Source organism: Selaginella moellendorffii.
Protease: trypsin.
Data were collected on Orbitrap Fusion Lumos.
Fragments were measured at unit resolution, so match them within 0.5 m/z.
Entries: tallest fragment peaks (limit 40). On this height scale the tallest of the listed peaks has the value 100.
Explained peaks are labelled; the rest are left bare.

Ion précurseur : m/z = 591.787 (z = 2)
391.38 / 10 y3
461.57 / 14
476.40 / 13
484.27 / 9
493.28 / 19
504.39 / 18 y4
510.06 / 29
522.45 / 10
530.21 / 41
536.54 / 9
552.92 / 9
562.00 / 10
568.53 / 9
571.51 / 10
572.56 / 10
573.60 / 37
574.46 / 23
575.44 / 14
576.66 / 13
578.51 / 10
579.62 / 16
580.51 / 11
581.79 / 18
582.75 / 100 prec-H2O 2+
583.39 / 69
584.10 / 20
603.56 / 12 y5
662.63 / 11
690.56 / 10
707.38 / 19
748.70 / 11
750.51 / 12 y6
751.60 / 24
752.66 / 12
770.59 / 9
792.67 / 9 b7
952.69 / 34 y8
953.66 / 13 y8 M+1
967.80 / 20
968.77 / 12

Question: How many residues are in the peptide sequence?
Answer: It has 10 residues.

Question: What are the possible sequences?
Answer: TESDFVISER (confidence 95%)